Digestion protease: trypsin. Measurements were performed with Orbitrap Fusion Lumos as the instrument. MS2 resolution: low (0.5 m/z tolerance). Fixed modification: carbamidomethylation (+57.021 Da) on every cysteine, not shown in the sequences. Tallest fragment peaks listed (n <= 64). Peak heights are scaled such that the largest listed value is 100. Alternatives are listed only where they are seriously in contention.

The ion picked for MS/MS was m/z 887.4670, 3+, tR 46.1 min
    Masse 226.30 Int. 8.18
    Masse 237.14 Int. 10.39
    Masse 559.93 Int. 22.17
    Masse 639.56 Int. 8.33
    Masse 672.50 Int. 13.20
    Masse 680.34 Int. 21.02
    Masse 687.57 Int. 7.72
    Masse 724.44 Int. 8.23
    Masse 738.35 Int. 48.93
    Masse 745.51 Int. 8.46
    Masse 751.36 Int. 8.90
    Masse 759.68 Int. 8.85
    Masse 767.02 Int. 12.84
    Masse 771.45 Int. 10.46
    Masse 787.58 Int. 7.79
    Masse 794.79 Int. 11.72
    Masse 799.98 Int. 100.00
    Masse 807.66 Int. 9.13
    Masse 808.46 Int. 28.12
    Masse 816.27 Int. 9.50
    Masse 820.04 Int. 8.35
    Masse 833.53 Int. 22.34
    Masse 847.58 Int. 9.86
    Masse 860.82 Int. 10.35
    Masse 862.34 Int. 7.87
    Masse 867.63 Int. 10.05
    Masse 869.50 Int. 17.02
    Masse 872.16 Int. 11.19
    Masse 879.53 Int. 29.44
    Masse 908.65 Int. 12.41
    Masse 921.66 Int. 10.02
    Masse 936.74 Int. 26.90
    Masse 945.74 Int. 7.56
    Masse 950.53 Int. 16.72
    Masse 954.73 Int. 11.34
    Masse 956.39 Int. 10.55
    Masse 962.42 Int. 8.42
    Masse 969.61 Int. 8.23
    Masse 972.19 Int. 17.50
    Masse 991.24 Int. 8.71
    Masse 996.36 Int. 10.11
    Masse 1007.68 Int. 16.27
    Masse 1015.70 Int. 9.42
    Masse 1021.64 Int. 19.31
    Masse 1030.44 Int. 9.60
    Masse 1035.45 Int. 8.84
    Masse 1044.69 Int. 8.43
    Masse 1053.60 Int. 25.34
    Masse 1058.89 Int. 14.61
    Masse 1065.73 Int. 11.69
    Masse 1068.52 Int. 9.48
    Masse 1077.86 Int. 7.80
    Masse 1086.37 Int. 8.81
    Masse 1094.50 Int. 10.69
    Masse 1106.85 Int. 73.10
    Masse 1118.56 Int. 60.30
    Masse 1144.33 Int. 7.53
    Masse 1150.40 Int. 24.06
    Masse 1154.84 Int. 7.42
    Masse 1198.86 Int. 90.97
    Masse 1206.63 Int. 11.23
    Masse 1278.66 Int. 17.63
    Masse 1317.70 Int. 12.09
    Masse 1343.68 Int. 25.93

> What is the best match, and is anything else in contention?
* YTPSPTAAGPKFVPKPAAAGAPSSFSR - 0.99

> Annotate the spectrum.
a2 237.14, y12 2+ 559.93, y14 2+ 672.50, y6 680.34, y23 3+ 738.35, y7 751.36, b8-H2O 771.45, y8 808.46, y9-NH3 862.34, y9 879.53, y19 2+ 936.74, y10 950.53, y20 2+ 972.19, b21 2+ 991.24, y21 2+ 1007.68, y11 1021.64, b11-H2O 1053.60, y23 2+ 1106.85, y12 1118.56, y24 2+ 1150.40, y25 2+ 1198.86, b13 1317.70, y14 1343.68

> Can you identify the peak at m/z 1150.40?
The peak at m/z 1150.40 comes from y24 2+, that is, the last 24 residues (SPTAAGPKFVPKPAAAGAPSSFSR), charge 2+.

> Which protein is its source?
Zyxin (ZYX, A0A6J0VI19), residues 275 to 301.